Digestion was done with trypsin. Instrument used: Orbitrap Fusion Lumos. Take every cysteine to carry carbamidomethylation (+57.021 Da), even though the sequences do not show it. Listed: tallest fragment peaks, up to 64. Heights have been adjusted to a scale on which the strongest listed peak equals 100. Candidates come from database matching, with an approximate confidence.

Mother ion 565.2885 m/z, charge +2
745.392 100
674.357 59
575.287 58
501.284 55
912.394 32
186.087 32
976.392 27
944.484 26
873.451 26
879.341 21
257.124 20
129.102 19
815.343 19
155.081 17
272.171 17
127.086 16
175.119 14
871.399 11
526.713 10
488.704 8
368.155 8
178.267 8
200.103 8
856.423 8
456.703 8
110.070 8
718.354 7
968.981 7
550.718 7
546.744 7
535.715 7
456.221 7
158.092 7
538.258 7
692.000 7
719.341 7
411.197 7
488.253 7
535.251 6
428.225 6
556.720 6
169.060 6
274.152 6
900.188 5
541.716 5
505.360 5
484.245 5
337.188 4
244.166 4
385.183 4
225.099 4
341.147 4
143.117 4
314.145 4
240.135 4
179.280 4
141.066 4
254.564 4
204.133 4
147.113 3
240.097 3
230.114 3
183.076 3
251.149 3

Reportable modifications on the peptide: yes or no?
No reportable modification.

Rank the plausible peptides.
ANAQAVSNAQR (near certain)

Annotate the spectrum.
  745.392 y7+
  674.357 y6+
  575.287 y5+
  186.087 b2+
  944.484 y9+
  873.451 y8+
  257.124 b3+
  175.119 y1+
  368.155 b4-NH3+
  200.103 int. AQ
  856.423 y8-NH3+
  456.221 b5+
  158.092 a2+
  538.258 b6-NH3+
  488.253 y4+
  428.225 y8-H2O++
  169.060 b2-NH3+
  385.183 b4+
  314.145 int. NAQ
  240.097 b3-NH3+